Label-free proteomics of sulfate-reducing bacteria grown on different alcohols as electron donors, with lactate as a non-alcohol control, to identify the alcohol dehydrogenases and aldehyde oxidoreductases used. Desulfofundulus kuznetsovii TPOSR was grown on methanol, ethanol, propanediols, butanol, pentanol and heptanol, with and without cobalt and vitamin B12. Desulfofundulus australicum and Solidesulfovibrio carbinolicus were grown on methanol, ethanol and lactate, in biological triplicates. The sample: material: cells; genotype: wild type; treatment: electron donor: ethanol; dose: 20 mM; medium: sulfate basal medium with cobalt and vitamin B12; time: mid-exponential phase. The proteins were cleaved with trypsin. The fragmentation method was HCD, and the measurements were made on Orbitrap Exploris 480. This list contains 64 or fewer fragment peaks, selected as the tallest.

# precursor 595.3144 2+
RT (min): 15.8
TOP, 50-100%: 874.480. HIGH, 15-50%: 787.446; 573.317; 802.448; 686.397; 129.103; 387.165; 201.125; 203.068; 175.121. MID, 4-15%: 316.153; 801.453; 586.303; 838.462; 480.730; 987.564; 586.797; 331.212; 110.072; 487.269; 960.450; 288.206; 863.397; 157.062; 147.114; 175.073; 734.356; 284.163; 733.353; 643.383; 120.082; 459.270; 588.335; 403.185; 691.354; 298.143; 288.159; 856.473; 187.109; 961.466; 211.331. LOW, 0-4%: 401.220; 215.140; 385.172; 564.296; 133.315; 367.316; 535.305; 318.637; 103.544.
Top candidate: SDISTLNQGVR
Est. probability: 99%
Mods: none | Molecular formula: C48H84N16O19 | Error: +3.7 ppm | Bond coverage: 8 of 10 | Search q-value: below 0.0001 | Neutral mass: 1188.614 Da
Marked peaks: {"175.073": "a2", "175.121": "y1", "201.125": "int. IS", "203.068": "b2", "215.140": "int. TL", "288.159": "a3", "298.143": "b3-H2O", "316.153": "b3", "331.212": "y3", "385.172": "b4-H2O", "403.185": "b4", "459.270": "y4", "573.317": "y5", "586.797": "prec-NH3 2+", "686.397": "y6", "787.446": "y7", "856.473": "y8-H2O", "874.480": "y8", "987.564": "y9"}